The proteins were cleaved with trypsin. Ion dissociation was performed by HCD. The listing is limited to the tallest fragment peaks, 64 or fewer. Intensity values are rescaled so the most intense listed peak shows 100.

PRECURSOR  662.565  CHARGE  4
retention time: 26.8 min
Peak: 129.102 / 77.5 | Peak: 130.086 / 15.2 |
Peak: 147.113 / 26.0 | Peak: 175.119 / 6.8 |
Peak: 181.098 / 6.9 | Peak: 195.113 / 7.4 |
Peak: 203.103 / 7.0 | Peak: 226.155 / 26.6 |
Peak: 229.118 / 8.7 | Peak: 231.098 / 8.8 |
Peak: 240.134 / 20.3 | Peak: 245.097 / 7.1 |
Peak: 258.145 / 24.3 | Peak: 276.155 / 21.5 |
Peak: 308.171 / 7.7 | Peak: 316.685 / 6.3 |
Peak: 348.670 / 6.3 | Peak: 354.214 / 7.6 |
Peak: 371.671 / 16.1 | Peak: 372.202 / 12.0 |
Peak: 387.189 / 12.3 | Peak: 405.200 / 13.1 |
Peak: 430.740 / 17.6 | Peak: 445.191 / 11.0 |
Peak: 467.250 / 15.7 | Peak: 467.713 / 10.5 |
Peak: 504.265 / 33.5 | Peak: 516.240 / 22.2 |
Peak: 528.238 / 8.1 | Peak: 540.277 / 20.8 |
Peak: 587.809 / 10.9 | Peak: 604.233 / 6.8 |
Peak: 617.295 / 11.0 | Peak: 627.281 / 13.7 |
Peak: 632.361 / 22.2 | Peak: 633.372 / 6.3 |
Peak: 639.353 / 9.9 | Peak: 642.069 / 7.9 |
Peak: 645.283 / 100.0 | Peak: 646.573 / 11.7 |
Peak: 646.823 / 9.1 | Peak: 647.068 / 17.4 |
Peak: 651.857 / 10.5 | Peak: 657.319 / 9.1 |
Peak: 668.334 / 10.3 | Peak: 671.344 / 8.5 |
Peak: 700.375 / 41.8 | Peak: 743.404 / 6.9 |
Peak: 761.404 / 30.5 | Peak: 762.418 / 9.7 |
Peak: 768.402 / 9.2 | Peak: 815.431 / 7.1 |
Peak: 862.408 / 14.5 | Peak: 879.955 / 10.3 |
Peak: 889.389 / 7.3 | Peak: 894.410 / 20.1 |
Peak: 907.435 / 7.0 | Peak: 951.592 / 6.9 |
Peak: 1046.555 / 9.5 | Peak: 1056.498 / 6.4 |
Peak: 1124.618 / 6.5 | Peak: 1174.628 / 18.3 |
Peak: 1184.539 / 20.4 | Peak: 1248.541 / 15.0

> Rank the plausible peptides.
ERTEEPM(ox)ETEPKGAADVEKVEEK
Est. probability: 99%

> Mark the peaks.
mz,ion
147.113,y1
276.155,y2
405.200,y3
203.103,y3^2+
504.265,y4
632.361,y5
316.685,y5^2+
761.404,y6
430.740,y7^2+
1046.555,y9
587.809,y11^2+
651.857,y12^2+
700.375,y13^2+
467.250,y13^3+
815.431,y15^2+
879.955,y16^2+
668.334,y18^3+
516.240,b4
645.283,b5
371.671,b6^2+
889.389,b7
445.191,b7^2+
129.102,y1-H2O
130.086,y1-NH3
258.145,y2-H2O
387.189,y3-H2O
308.171,y5-NH3^2+
743.404,y6-H2O
372.202,y6-H2O^2+
627.281,b5-H2O
226.155,PK internal
229.118,VE internal
231.098,TE internal
245.097,PM(ox) internal
354.214,PKGA internal
540.277,PKGAAD internal
604.233,PM(ox)ETE internal

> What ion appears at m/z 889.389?
The ion at m/z 889.389 is b7, corresponding to the first 7 residues (ERTEEPM), charge 1+.

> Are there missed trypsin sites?
3 (after R2, K12 and K19).

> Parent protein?
Chromodomain-helicase-DNA-binding protein 4 (CHD4, Q14839), residues 1625 to 1647.